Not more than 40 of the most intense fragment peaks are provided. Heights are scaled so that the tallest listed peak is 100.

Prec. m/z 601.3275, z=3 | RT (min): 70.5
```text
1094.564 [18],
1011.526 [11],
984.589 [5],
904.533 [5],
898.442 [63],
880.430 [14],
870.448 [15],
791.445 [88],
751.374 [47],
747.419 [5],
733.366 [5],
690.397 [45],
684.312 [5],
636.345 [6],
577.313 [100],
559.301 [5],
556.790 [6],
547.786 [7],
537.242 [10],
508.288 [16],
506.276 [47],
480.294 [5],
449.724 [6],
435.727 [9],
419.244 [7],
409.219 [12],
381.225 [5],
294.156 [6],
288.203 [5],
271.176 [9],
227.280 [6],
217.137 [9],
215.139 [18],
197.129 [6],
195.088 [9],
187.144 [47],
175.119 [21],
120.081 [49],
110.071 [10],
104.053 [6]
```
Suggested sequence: TIGHVGADFITLASMLR
Match probability: 0.99
Other possibilities: nothing close
Chemical formula: C80H132N22O23S | Cleavages seen: 13 of 16 | Order taken from the database: T1-I2, G3-H4, G6-A7
Peaks accounted for:
175.119 → y1
288.203 → y2
419.244 → y3
506.276 → y4
577.313 → y5
690.397 → y6
791.445 → y7
904.533 → y8
215.139 → b2
409.219 → b4
508.288 → b5
636.345 → b7
751.374 → b8
898.442 → b9
449.724 → b9++
1011.526 → b10
556.790 → b11++
271.176 → y2-NH3
559.301 → y5-H2O
197.129 → b2-H2O
733.366 → b8-H2O
880.430 → b9-H2O
1094.564 → b11-H2O
547.786 → b11-H2O++
187.144 → a2
381.225 → a4
480.294 → a5
870.448 → a9
195.088 → internal-GH
294.156 → internal-GHV
104.053 → imm M
110.071 → imm H
120.081 → imm F

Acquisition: Proteins were digested with trypsin. The method of fragmentation was HCD.